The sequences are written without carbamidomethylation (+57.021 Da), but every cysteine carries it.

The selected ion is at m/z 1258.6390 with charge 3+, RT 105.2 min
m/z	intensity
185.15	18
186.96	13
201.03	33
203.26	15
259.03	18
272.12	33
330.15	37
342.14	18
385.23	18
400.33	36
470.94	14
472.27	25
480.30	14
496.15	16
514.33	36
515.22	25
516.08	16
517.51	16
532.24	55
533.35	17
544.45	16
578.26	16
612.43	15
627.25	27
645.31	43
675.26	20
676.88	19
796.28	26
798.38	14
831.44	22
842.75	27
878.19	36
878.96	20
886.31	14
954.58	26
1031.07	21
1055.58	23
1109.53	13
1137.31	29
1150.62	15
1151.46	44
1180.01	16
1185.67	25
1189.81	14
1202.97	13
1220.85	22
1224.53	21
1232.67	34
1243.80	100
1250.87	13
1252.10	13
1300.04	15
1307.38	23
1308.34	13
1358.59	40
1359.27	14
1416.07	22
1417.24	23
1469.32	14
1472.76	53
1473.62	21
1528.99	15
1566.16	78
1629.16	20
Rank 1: TTAEEIWNDTQGQLDAFVAGVGTGGTVTGVGEVLKPR
Certainty: 0.90
Precursor mass error: +1.2 ppm
Explained peaks: 185.15 is b2-H2O; 272.12 is y2; 385.23 is b4-H2O; 400.33 is y3; 532.24 is b5; 533.35 is b5 13C; 612.43 is y5; 627.25 is b6-H2O; 645.31 is b6; 798.38 is y7; 831.44 is b7; 842.75 is y18^2; 878.19 is y19^2; 954.58 is y9; 1055.58 is y10; 1150.62 is y24^2; 1202.97 is b23^2; 1307.38 is y27^2; 1472.76 is y30^2

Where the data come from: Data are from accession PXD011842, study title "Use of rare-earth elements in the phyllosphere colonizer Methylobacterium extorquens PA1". In terms of species, the sample is from Methylorubrum extorquens PA1. Conditions of this sample: strain: PA1; material: bacterial cells; setting: in planta (Arabidopsis thaliana phyllosphere). Proteolysis: trypsin. Instrument: Orbitrap Fusion (fragmentation by HCD). MS2 resolution: low (0.5 m/z tolerance).